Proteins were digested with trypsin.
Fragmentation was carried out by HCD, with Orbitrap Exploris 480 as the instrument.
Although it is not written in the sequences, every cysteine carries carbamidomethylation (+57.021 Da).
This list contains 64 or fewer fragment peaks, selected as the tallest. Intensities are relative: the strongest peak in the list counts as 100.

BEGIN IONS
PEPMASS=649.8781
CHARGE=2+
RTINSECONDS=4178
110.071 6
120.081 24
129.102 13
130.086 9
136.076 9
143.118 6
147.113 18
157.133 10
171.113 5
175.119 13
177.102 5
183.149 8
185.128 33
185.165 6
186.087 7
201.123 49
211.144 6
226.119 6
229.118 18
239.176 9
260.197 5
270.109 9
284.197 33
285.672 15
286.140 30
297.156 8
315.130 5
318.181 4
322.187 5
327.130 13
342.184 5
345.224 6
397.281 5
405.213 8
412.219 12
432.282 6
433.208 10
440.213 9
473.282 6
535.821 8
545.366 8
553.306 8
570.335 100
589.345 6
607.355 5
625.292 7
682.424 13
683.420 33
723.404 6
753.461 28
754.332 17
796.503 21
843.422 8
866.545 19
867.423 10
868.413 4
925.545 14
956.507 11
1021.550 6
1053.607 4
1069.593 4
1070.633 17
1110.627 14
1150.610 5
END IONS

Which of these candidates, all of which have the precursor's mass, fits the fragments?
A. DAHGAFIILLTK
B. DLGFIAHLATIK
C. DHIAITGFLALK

Result: B, DLGFIAHLATIK. b and y ions with a match: 1 for A, 12 for B and 2 for C.

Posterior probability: 99%
Fragment matches: 110.07 -> Imm-H, 120.08 -> Imm-F, 129.10 -> y1-18, 130.09 -> y1-17, 147.11 -> y1, 201.12 -> a2, 229.12 -> b2, 260.20 -> y2, 286.14 -> b3, 318.18 -> internal-LGF, 322.19 -> internal-IAH, 405.21 -> a4, 432.28 -> y4, 433.21 -> b4, 535.82 -> y10^2, 545.37 -> y5, 682.42 -> y6, 753.46 -> y7, 866.55 -> y8, 1021.55 -> b10-18, 1053.61 -> y10-17, 1070.63 -> y10